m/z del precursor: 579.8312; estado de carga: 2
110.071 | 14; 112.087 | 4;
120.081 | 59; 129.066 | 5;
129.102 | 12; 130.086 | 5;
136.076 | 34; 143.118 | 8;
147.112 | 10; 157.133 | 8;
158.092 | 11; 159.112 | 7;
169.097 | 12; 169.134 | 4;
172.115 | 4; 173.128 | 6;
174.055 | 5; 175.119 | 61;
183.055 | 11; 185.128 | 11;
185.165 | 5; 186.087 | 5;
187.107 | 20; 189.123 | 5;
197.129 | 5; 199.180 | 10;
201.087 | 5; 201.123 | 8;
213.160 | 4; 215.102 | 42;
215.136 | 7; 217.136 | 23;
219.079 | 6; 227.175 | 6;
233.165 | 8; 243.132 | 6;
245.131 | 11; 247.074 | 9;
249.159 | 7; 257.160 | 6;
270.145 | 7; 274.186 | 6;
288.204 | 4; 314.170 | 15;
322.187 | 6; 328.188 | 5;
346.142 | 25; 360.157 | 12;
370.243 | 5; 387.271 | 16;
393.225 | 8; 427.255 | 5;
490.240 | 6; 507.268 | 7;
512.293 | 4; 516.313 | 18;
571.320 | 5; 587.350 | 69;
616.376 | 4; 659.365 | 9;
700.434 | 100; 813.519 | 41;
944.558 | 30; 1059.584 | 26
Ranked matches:
- VDMLLAELVR (99%)
Molecular formula: C51H91N13O15S | Calculated monoisotopic mass: 1157.6478 Da | Error: +0.0 ppm | Explained intensity: 68% | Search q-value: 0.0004 | Protein: Mediator of RNA polymerase II transcription subunit 6 (LOC118275547, A0A2H1WZB3) | Protein positions: 192-201 | Protein's organism: Spodoptera frugiperda
Fragment assignments:
- 700.43: y6+
- 587.35: y5+
- 175.12: y1+
- 215.10: b2+
- 813.52: y7+
- 944.56: y8+
- 1059.58: y9+
- 346.14: b3+
- 217.14: internal-ML-CO
- 187.11: a2+
- 516.31: y4+
- 387.27: y3+
- 314.17: internal-LAE
- 360.16: internal-DML
- 245.13: internal-ML
- 185.13: internal-LA
- 158.09: y1-NH3+
- 199.18: internal-LL-CO
- 247.07: internal-DM
- 157.13: internal-LA-CO
- 227.18: internal-LL
- 257.16: y2-NH3+
- 219.08: internal-DM-CO
- 274.19: y2+
- 243.13: internal-EL
- 185.17: internal-LV-CO
- 427.26: internal-LLAE
- 201.09: internal-AE
- 370.24: y3-NH3+
- 571.32: precursor-NH3++
- 213.16: internal-LV
- 112.09: immonium R-NH3

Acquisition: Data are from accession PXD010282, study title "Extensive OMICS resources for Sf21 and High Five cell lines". Organisms in this study: Spodoptera frugiperda and Trichoplusia ni. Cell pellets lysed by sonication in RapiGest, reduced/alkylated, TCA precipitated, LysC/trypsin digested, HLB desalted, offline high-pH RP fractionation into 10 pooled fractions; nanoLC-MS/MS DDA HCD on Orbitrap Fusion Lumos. The sample: strain: Sf21; material: cells; extract: tryptic peptides, high pH reversed-phase prefractionated; method: MaxQuant Andromeda peak list, HCD FTMS. Protein cleavage by trypsin. The peak lists were processed by MaxQuant, which moves fragments of known charge to their 1+ m/z.